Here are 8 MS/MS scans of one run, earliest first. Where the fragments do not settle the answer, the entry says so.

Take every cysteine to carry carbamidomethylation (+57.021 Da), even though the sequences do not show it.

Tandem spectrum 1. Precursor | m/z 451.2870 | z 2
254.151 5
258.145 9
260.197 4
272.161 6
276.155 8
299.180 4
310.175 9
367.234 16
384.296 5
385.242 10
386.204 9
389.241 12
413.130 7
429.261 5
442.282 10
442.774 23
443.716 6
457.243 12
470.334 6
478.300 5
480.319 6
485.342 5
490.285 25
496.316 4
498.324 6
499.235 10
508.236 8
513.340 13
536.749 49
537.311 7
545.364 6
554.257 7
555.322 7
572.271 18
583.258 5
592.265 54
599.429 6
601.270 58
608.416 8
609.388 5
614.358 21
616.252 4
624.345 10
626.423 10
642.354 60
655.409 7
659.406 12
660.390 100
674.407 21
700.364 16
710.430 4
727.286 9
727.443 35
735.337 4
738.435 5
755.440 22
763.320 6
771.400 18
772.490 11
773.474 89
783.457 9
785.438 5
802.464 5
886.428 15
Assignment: KLGITIEK (confidence 0.99)
Calculated mass: 900.5644 Da; Share of listed intensity explained: 36%; Bonds covered: 5 of 7; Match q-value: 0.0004; Neutral mass: 900.559 Da; Stretches of unproven order: G3-I4, E7-K8
Peak annotations: internal GIT-H2O (254.151), y2-H2O (258.145), internal GIT (272.161), y2 (276.155), internal LGIT (385.242), y3 (389.241), precursor-H2O^2+ (442.282), precursor-NH3^2+ (442.774), a5 (485.342), y4 (490.285), b5-NH3 (496.316), b5 (513.340), b6-H2O (608.416), b6-NH3 (609.388), b6 (626.423), y6 (660.390), b7-NH3 (738.435), y7 (773.474)
Likely interfering peptide: KINVLSVK/2 at m/z 450.80, with y5 (545.364), b6 (655.409), y6 (659.406), y7 (772.490)

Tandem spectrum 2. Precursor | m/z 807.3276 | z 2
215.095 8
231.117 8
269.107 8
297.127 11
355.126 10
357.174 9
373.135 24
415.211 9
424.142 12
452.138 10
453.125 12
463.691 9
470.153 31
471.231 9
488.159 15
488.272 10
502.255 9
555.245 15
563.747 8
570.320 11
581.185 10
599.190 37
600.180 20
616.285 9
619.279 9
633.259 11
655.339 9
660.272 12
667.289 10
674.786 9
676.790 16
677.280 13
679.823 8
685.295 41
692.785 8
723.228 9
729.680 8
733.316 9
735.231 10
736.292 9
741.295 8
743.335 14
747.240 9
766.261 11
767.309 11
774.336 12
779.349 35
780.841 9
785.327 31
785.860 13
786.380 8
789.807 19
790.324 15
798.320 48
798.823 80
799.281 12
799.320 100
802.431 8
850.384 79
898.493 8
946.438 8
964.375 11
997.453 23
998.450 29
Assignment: EDQDEFAYNSHMK (confidence 0.99)
Calculated mass: 1612.6464 Da; Share of listed intensity explained: 57%; Bonds covered: 8 of 12; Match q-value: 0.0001; Neutral mass: 1612.641 Da; Stretches of unproven order: E1-D2, N9-S10, H11-K13
Peak annotations: internal HM (269.107), b3-H2O (355.126), b3 (373.135), y3 (415.211), b4-H2O (470.153), b4 (488.159), y9-NH3^2+ (555.245), y9^2+ (563.747), b5-H2O (599.190), b5-NH3 (600.180), y5 (616.285), y11^2+ (685.295), b6-NH3 (747.240), y6 (779.349), precursor-H2O^2+ (798.320), precursor-NH3^2+ (798.823), precursor-NH3^2+ isotope (799.320), y7 (850.384), y8 (997.453), y8 isotope (998.450)

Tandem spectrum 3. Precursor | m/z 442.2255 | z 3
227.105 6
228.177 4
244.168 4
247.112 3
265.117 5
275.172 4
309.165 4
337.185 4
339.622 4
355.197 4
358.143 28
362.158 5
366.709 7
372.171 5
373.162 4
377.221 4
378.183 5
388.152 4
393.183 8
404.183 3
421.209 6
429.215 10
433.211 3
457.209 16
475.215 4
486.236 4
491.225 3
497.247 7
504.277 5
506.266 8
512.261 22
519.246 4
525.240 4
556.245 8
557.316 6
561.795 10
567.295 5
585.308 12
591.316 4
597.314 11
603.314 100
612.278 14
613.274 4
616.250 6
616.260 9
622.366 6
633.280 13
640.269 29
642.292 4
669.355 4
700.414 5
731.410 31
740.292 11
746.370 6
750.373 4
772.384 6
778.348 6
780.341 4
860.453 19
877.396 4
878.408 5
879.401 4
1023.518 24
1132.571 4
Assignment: MAVYEKPEMVK (confidence 0.99)
Calculated mass: 1323.6567 Da; Share of listed intensity explained: 52%; Bonds covered: 8 of 10; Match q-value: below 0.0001; Neutral mass: 1323.655 Da; Stretches of unproven order: M9-K11
Peak annotations: internal EKP-H2O (337.185), internal EKP (355.197), internal PEM (358.143), y3 (377.221), internal YEK (421.209), internal PEMV (457.209), internal KPEM (486.236), y4 (506.266), y8^2+ (512.261), y9^2+ (561.795), y5-H2O (585.308), y10^2+ (597.314), y5 (603.314), y6 (731.410), y7 (860.453), y8 (1023.518)

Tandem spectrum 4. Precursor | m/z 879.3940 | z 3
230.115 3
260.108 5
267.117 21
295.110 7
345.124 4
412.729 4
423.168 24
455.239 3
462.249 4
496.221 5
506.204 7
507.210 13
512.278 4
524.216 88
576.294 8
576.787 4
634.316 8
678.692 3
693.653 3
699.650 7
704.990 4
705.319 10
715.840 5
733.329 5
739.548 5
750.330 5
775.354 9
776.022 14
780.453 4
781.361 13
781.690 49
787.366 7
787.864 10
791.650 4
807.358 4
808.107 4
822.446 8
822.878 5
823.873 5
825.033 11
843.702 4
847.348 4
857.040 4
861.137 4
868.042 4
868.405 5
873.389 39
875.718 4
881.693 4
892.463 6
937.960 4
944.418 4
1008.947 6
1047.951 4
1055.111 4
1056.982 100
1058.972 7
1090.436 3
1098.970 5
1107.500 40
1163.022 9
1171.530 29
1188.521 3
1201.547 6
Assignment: YMQTPQENASGYDQNSPINHVDK (confidence 0.90)
Calculated mass: 2635.1609 Da; Share of listed intensity explained: 64%; Bonds covered: 10 of 22; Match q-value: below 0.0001; Neutral mass: 2635.160 Da; Stretches of unproven order: P5-Q6, E7-N8, S10-D13, Q14-N15, P17-K23
Peak annotations: internal QT (230.115), internal MQ (260.108), a2 (267.117), b2 (295.110), b3 (423.168), y8^2+ (455.239), a4 (496.221), b4-H2O (506.204), b4 (524.216), y10^2+ (576.294), y21^3+ (781.361), y14^2+ (787.366), y14^2+ isotope (787.864), y7 (822.446), y15^2+ (822.878), y22^3+ (825.033), precursor-H2O^3+ (873.389), y8-NH3 (892.463), y17^2+ (944.418), y19^2+ (1056.982), y20^2+ (1107.500), y21-NH3^2+ (1163.022), y21^2+ (1171.530)

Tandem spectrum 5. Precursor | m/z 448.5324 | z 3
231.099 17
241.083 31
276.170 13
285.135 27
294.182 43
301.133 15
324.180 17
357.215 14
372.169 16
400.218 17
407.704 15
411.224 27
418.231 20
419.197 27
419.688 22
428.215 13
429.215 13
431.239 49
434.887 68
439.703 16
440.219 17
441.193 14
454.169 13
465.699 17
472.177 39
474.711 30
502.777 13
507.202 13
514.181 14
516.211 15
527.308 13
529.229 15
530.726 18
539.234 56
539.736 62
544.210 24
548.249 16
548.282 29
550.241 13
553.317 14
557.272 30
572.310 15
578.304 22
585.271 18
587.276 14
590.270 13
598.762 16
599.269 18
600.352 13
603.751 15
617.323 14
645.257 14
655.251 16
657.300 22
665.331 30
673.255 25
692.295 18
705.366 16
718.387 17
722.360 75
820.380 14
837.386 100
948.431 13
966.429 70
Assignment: FTEEDGSFHFK (confidence 0.99)
Calculated mass: 1342.5830 Da; Share of listed intensity explained: 40%; Bonds covered: 7 of 10; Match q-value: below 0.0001; Neutral mass: 1342.575 Da; Stretches of unproven order: T2-E3, G6-S7, F10-K11
Peak annotations: y2-H2O (276.170), internal FH (285.135), y2 (294.182), y7^2+ (419.197), y3 (431.239), y8-H2O^2+ (474.711), b4 (507.202), y9-H2O^2+ (539.234), y9-H2O^2+ isotope (539.736), y4 (578.304), y10^2+ (598.762), y10^2+ isotope (599.269), y6 (722.360), y7 (837.386), y8 (966.429)

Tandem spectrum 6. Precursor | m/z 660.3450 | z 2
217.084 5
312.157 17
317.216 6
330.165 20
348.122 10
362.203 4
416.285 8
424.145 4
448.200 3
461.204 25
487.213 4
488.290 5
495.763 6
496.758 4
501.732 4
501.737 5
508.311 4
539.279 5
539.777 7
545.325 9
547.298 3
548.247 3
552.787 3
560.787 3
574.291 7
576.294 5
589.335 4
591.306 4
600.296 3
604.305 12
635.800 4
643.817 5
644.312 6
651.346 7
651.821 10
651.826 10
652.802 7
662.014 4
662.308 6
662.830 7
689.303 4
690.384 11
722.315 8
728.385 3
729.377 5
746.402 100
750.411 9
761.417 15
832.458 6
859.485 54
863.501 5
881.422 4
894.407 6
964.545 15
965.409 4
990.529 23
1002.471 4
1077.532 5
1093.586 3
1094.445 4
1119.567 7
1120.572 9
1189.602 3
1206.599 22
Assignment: ISEMISNEVGIK (confidence 0.99)
Calculated mass: 1318.6803 Da; Share of listed intensity explained: 58%; Bonds covered: 8 of 11; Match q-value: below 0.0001; Neutral mass: 1318.675 Da; Stretches of unproven order: S6-N7, G10-K12
Peak annotations: b3-H2O (312.157), y3 (317.216), b3 (330.165), internal SEM (348.122), y4 (416.285), b4 (461.204), y9^2+ (495.763), y5 (545.325), b5 (574.291), precursor-H2O^2+ (651.346), precursor-NH3^2+ (651.826), y7-H2O (728.385), y7-NH3 (729.377), y7 (746.402), y8 (859.485), y9 (990.529), y10 (1119.567), y10 isotope (1120.572), y11 (1206.599)

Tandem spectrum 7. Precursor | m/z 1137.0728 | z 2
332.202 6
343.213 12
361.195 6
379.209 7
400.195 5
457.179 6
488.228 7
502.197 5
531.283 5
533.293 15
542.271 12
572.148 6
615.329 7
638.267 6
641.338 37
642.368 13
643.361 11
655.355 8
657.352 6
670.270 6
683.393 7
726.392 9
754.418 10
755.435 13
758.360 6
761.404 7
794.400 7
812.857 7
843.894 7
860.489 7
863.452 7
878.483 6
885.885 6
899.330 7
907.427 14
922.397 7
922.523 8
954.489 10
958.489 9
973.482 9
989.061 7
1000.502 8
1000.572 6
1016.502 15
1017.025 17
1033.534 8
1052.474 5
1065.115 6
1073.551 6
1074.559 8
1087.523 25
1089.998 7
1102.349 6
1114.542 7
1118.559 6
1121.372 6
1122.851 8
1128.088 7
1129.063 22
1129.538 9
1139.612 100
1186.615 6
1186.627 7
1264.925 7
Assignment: IQHYVLSMTIPNDEVDAVTK (confidence 0.90)
Calculated mass: 2272.1409 Da; Share of listed intensity explained: 27%; Bonds covered: 9 of 19; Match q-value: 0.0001; Neutral mass: 2272.131 Da; Stretches of unproven order: I1-Q2, S7-T9, P11-D13, E14-V15, D16-K20
Peak annotations: b3-H2O (361.195), b3 (379.209), internal HYV (400.195), y5 (533.293), b4 (542.271), y6-NH3 (615.329), b5 (641.338), internal PNDEVD (670.270), b6 (754.418), y7 (761.404), b8-H2O (954.489), y18^2+ (1016.502), b9 (1073.551), y10 (1087.523), b10 (1186.627)

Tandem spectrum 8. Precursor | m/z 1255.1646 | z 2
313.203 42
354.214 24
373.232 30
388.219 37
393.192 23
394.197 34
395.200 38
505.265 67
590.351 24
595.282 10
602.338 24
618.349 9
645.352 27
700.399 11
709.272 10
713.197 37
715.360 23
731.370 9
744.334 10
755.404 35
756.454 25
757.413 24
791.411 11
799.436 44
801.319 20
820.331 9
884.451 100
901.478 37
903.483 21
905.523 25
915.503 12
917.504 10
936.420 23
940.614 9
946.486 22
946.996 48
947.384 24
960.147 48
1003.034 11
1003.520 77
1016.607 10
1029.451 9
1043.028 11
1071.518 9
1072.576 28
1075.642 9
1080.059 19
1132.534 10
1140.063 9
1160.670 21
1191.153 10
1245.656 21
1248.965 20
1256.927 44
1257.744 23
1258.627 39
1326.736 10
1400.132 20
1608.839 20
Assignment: EVYLIHEPMAAAIGIGIDIMQPK (confidence 0.75); else EVYLIHEPMAAAIGIGLDIMQPK (confidence 0.15)
Leucine and isoleucine cannot be told apart here.
Neutral mass: 2508.315 Da
Peak annotations (first sequence): y3-H2O (354.214), b4 (505.265), a5 (590.351), b5 (618.349), y6 (731.370), b6 (755.404), b7 (884.451), y8 (901.478), y18^2+ (946.486), y18^2+ isotope (946.996), y19^2+ (1003.034), y13 (1326.736), b15 (1608.839)

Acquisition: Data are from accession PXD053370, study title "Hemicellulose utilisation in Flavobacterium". Organism: Flavobacterium sp. F52. Sample conditions: material: whole cells; medium: minimal A medium with glucose. Proteins were proteolysed with trypsin. For these measurements the instrument was Orbitrap Fusion.